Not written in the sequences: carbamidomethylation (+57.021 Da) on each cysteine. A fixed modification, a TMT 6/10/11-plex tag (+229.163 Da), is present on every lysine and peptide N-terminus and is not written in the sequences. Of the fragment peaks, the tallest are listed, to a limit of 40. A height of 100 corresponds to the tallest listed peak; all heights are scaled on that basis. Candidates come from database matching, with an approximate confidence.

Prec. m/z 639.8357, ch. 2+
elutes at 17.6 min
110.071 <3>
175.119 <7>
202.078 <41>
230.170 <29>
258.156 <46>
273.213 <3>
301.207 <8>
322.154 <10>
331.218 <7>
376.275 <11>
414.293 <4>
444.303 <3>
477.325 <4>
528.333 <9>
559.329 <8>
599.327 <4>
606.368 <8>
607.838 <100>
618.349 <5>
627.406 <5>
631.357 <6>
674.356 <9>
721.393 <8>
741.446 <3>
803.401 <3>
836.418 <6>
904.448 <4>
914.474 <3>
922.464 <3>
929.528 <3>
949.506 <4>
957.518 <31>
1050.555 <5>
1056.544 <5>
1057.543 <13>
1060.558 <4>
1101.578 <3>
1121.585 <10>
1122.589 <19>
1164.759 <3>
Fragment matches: y1 +R at 175.12, y2 +M(ox) at 322.15, b1 +A at 301.21, b2 +L at 414.29, b3 +N at 528.33, b4 +V at 627.41, b5 +N at 741.45, b7 +TD at 957.52, y2-CH4SO at 258.16, y8-CH4SO at 914.47, a1 at 273.21, a7 at 929.53, p-CH4SO²⁺ at 607.84, cleaved tag at 230.17
Sequence: ALNVNTDM(ox)R (prob. 99%)
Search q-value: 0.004 | Order taken from the database: T6-D7

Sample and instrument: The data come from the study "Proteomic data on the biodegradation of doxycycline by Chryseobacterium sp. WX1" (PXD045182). Sample source (organism): Chryseobacterium sp. P567. Proteolysis was carried out with trypsin. Mass spectrometer: Orbitrap Exploris 480. Fragmentation method: HCD.